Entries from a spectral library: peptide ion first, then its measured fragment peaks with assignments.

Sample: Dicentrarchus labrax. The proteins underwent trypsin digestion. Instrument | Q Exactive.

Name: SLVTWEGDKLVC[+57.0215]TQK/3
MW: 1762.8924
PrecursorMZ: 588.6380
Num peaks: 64
128.1070 6
129.0659 5
129.1023 12 y1-18
130.0650 3
130.0863 6 y1-17
132.0807 4
136.0757 46
147.1127 10 y1
148.0755 4
159.0916 16 immonium W
173.1284 100 a2
175.1190 2
185.1647 3
187.0864 3
193.0972 6
201.1232 38 b2
203.1024 5
221.0919 12
231.0974 4
242.1498 3
257.1609 2 y2-18
258.1447 5 y2-17
260.1392 10 int(TW-28)
260.1970 3
275.1708 3 y2
278.1133 15
288.1339 12 int(TW)
299.1713 2
300.1915 3 b3
316.1290 3 int(WE)
321.1555 6
349.1502 5
360.1389 3
361.2441 6
369.1917 4
376.2189 5 y3
434.2396 3
474.3289 3
524.7763 3 y9^2
536.2492 12 y4
580.2918 3 y10-18^2
635.3169 9 y5
673.8240 2 y11-17^2
682.3361 10 y11^2
699.4025 6
703.3912 7
716.4290 14
723.8557 2 y12-18^2
732.8602 15 y12^2
748.4016 7 y6
782.3942 10 y13^2
816.4753 3
829.5128 16
876.4976 5 y7
900.5524 4
929.4718 3
945.5177 5
957.5723 13
991.5226 3 y8
1014.5933 21
1048.5439 16 y9
1159.5753 2 y10-18
1177.5865 9 y10
1363.6721 3 y11
Confidence in the match: firm, 99%

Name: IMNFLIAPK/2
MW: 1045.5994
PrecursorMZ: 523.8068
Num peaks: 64
74.0607 3
84.0450 5
84.0814 22 immonium K-17
86.0970 100 immonium L/I
87.0559 8 immonium N
102.0554 4
104.0533 13 immonium M
105.0664 2
110.0714 7
110.6798 2
112.1123 2
115.0866 3
120.0809 12 immonium F
124.1120 3
129.1023 10 y1-18
130.0653 2
130.0862 7 y1-17
133.0318 2
136.0757 9
143.1176 6
147.1126 11 y1
150.0584 9
159.0912 3
169.0972 2 int(AP)
169.1261 2
169.1334 42
171.1125 3
175.1189 3
184.0716 4
199.1805 3
201.1232 7
217.1368 33 a2
226.1545 5 y2-18
229.1188 2
233.1288 3
234.1238 3 int(NF-28)
237.0904 10
244.1653 17 y2
245.1313 6 b2
246.0906 3 int(MN)
246.1561 3
254.1497 3
262.1183 6 int(NF)
315.2017 12 y3
359.1734 4 b3
375.2016 12 int(NFL)
393.1587 5 int(MNF)
428.2872 5 y4
446.2398 3
461.2215 2
488.2853 3 int(NFLI)
512.2250 2
541.3722 2 y5
559.3243 2
575.7417 3
604.3892 2
632.2842 2
658.7743 2
688.4366 4 y6
698.3028 5
793.4163 2
802.4808 8 y7
829.5186 2
933.5195 2 y8
Confidence in the match: firm, 99%